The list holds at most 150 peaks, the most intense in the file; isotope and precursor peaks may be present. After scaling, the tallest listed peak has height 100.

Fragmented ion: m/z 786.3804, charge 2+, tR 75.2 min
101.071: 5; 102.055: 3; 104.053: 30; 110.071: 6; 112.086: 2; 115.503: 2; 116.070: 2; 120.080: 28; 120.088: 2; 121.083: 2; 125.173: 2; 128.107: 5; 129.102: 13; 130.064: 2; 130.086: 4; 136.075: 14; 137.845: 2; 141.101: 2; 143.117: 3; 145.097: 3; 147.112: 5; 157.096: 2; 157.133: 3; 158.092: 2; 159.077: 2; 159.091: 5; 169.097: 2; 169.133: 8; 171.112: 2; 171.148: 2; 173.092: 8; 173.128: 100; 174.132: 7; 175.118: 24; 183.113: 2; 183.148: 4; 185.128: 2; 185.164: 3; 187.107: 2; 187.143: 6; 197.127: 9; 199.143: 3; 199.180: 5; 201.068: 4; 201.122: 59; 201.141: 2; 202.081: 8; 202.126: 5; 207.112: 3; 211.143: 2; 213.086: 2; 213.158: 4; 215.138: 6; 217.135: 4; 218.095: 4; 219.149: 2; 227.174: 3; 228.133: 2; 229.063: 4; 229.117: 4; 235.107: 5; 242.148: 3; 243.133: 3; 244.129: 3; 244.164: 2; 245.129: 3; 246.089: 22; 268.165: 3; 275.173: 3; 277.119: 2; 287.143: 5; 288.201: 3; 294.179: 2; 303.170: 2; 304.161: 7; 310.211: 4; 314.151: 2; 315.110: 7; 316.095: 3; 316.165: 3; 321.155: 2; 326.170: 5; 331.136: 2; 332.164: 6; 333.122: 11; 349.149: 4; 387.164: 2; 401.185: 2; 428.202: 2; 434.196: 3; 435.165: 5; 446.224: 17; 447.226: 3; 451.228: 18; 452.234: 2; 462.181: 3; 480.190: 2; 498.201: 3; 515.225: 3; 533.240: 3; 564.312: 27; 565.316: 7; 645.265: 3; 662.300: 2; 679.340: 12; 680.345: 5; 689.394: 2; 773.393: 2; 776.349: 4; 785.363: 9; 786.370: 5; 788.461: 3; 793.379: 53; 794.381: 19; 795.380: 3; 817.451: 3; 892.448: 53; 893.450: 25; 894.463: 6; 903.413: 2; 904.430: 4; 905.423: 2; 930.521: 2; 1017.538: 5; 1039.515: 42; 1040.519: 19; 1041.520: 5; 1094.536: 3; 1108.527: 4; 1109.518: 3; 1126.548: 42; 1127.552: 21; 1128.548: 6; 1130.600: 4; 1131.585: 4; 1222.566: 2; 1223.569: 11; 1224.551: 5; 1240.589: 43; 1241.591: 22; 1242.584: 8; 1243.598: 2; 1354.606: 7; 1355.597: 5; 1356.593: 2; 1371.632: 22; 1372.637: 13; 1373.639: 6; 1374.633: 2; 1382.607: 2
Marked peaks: y1 +R 175.118; y2 +E 304.161; y3 +F 451.228; y4 +L 564.312; y5 +D 679.340; y6 +N 793.379; y7 +V 892.448; y8 +F 1039.515; y9 +S 1126.548; y10 +N 1240.589; y11 +M 1371.632; b2 +SI 201.122; b3 +M 332.164; b5 +NS 533.240; y1-NH3 158.092; y6-NH3 776.349; y9-H2O 1108.527; y10-NH3 1223.569; y11-NH3 1354.606; b2-H2O 183.113; b3-H2O 314.151; b5-H2O 515.225; b6-H2O 662.300; a2 173.128; internal NS 202.081; internal SF-CO 207.112; internal IM-CO 217.135; internal MN-CO 218.095; internal DL 229.117; internal SF 235.107; internal IM 245.129; internal MN 246.089; internal FE 277.119; internal MNS-H2O 315.110; internal NSF-H2O 331.136; internal MNS 333.122; internal NSF 349.149; internal MNSF 480.190; imm(E) 102.055; imm(M) 104.053; imm(R-NH3) 112.086; imm(F) 120.080; imm(F) M+1 121.083; a2 M+1 174.132; b2 M+1 202.126; y3 M+1 452.234; y4 M+1 565.316; y5 M+1 680.345; y6 M+1 794.381; y6 M+2 795.380; y7 M+1 893.450; y8 M+1 1040.519; y8 M+2 1041.520; y9 M+1 1127.552; y9 M+2 1128.548; y10 M+1 1241.591; y10 M+2 1242.584; y10 M+3 1243.598; y11 M+1 1372.637; y11 M+2 1373.639; y11 M+3 1374.633
Best hit: SIMNSFVNDLFER
ID confidence: near certain, 99%
Modifications: none; Elemental formula: C69H106N18O22S; Mass error: +0.8 ppm; Matched intensity: 72%; Bonds covered: 11 of 12; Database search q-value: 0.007; Neutral mass: 1570.746 Da; Cleavage: one end was not made by the enzyme

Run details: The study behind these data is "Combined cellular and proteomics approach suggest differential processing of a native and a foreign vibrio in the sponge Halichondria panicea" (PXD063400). Sample conditions: organism: Halichondria panicea; material: dissociated sponge cells. Proteolytic enzyme: trypsin. Run on Q Exactive Plus, fragmented with HCD.